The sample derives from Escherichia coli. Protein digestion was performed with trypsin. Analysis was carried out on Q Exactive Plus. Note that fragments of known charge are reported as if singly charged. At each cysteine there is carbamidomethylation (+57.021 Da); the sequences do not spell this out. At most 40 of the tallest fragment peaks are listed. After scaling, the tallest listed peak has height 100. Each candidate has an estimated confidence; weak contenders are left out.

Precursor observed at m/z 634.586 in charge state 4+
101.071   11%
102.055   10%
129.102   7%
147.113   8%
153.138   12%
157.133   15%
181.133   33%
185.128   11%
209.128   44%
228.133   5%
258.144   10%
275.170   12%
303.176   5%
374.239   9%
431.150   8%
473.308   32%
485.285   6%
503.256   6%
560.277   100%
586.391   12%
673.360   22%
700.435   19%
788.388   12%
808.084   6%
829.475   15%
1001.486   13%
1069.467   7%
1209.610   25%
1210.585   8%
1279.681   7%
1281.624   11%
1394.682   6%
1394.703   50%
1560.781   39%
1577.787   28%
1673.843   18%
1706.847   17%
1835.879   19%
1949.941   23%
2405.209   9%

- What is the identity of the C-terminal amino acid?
  Lysine [K].

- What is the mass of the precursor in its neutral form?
  Applying (m/z − 1.00728) × 4 yields 2534.315 Da.

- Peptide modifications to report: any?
  No, nothing to report.

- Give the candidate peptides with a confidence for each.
  IATEKLQMQHVDPSQENIVVQK
Reliability: firm
Competing matches: none

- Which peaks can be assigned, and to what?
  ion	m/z
y1	147.113
y2	275.170
y3	374.239
y4	473.308
y5	586.391
y6	700.435
y7	829.475
y21+++	808.084
b2	185.128
b11	1279.681
b12	1394.703
b15	1706.847
b16	1835.879
b17	1949.941
y1-H2O	129.102
y2-NH3	258.144
y21-NH3	2405.209
b14-H2O	1560.781
a2	157.133
int(NI)	228.133
Q immonium	101.071
E immonium	102.055

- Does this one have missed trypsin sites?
  Yes: after K5 (1 in all).

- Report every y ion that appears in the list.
  y1, y2, y3, y4, y5, y6, y7 and y21.